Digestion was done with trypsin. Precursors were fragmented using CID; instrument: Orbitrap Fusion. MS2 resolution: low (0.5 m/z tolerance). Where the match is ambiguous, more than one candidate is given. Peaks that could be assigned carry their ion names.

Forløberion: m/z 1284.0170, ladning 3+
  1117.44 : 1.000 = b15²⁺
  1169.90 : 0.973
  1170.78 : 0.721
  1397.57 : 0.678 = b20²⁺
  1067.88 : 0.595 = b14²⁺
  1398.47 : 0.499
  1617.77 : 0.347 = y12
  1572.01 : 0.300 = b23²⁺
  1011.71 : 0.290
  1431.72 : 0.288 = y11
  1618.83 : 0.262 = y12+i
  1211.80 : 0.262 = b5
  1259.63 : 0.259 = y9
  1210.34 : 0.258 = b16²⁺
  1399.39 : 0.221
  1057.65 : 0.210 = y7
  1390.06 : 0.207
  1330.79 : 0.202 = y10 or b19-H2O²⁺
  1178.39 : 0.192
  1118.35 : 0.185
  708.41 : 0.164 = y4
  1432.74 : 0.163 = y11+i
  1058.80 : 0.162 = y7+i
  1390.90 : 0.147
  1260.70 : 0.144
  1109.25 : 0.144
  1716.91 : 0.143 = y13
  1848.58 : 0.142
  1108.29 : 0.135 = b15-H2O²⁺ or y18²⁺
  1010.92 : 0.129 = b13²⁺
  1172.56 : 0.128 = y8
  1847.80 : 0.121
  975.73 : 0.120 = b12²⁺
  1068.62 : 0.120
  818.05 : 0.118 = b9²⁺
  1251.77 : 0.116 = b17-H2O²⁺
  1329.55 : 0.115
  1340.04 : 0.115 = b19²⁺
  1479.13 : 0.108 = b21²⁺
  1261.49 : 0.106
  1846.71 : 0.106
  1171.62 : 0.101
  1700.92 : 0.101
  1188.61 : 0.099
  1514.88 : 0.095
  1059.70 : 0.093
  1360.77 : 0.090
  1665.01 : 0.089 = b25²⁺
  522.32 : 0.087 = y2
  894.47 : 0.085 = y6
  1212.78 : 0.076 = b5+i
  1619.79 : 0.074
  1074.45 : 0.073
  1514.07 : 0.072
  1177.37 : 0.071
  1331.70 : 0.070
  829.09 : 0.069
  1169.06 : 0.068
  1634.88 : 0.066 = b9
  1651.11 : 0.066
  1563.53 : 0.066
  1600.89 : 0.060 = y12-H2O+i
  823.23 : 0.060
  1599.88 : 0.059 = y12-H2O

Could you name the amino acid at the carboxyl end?
Residue: lysine (K).

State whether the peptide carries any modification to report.
Affirmative: a TMTpro tag on the N-terminus, a TMTpro tag on K5 and a TMTpro tag on K27.

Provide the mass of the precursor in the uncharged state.
Subtract 1.00728 from the m/z and multiply the result by 3: 3849.029 Da.

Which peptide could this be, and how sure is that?
* (+304.21)-TMELK(+304.21)PLNVSNNALVWTASDYADGEAK(+304.21) - 99%

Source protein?
E3 SUMO-protein ligase RanBP2 (RANBP2, P49792), residues 2990 to 3016.

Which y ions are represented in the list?
y2, y4, y6, y7, y8, y9, y11, y12 and y13.

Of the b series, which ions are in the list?
b5, b9, b12, b13, b14, b15, b16, b19, b20, b21, b23 and b25.

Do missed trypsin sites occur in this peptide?
Zero missed sites.